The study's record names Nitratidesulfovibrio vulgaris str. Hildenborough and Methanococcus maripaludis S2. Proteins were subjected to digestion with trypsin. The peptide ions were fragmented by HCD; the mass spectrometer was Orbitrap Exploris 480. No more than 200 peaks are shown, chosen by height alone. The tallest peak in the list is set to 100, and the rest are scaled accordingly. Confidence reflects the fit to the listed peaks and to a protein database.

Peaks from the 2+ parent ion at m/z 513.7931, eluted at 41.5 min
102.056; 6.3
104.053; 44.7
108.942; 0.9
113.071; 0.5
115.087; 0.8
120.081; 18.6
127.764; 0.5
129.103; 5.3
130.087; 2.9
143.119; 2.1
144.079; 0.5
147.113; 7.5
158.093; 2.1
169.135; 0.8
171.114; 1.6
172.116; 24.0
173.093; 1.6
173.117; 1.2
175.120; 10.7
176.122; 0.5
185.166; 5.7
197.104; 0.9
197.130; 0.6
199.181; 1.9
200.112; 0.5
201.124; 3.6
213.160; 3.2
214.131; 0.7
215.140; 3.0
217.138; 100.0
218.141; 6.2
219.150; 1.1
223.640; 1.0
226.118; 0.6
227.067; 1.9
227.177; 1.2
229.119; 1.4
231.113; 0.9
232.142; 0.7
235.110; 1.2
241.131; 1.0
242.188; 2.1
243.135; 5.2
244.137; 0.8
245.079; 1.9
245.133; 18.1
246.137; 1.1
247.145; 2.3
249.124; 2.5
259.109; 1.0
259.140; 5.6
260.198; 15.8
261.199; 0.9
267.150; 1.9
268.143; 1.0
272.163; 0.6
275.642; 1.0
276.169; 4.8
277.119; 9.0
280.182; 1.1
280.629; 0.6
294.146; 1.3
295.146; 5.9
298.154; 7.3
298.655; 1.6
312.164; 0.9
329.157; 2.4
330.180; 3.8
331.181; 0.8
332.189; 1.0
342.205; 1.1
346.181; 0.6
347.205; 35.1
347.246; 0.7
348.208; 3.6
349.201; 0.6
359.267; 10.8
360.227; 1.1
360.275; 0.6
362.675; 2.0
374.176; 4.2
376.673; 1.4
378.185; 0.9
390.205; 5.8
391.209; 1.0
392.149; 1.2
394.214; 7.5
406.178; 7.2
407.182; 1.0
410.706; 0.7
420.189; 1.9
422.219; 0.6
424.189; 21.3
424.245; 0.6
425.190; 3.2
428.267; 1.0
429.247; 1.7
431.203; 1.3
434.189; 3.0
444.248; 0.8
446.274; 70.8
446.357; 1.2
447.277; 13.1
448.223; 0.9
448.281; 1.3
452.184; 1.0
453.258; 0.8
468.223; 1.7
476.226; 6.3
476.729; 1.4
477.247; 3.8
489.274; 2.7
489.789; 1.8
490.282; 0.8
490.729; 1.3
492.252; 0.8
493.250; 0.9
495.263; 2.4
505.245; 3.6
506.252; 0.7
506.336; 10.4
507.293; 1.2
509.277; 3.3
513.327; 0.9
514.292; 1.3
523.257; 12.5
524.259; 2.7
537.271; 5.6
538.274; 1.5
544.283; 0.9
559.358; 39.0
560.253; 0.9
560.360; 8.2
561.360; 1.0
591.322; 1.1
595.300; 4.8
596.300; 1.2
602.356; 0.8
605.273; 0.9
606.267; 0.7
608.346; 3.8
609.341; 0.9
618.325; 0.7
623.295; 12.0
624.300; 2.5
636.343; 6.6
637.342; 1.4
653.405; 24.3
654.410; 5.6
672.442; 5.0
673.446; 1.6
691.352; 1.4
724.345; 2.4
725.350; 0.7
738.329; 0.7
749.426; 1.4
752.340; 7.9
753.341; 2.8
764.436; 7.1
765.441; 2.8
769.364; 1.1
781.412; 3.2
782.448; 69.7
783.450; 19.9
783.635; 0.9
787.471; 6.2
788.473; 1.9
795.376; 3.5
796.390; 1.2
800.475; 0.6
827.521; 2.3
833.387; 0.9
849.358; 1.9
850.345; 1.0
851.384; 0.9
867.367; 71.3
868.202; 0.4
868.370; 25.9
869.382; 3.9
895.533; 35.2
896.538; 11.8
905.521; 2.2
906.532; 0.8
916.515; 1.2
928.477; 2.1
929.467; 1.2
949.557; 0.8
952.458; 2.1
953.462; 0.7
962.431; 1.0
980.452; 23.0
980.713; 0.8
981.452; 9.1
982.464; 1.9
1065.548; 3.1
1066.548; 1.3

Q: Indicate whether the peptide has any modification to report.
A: Modifications to report: none.

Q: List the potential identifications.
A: MLEFFVLK
Est. probability: 99%

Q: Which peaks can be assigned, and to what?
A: imm(E) (102.056) | imm(M) (104.053) | imm(F) (120.081) | y1-H2O (129.103) | y1-NH3 (130.087) | y1 (147.113) | a2 (217.138) | a2 iso1 (218.141) | y2-H2O (242.188) | b2 (245.133) | b2 iso1 (246.137) | y2 (260.198) | y2 iso1 (261.199) | a3 (346.181) | y3 (359.267) | internal FVL (360.227) | b3 (374.176) | internal LEF (390.205) | internal LEF iso1 (391.209) | internal FFV (394.214) | internal EFF-H2O (406.178) | internal EFF-H2O iso1 (407.182) | internal EFF (424.189) | internal EFF iso1 (425.190) | y4 (506.336) | internal EFFV (523.257) | internal EFFV iso1 (524.259) | internal LEFF (537.271) | internal LEFF iso1 (538.274) | y5 (653.405) | y5 iso1 (654.410) | y6-H2O (764.436) | y6-H2O iso1 (765.441) | y6 (782.448) | y6 iso1 (783.450) | y7 (895.533) | y7 iso1 (896.538)
Likely co-fragmented peptide: GRDFFEDLLVATR (3+), giving y1 (175.120) | b2 (214.131) | y2 (276.169) | b3 (329.157) | y3 (347.205) | y4 (446.274) | b4 (476.226) | y5 (559.358) | b5 (623.295) | y6 (672.442) | b6 (752.340) | y7 (787.471) | b7 (867.367) | y8 (916.515) | b8 (980.452)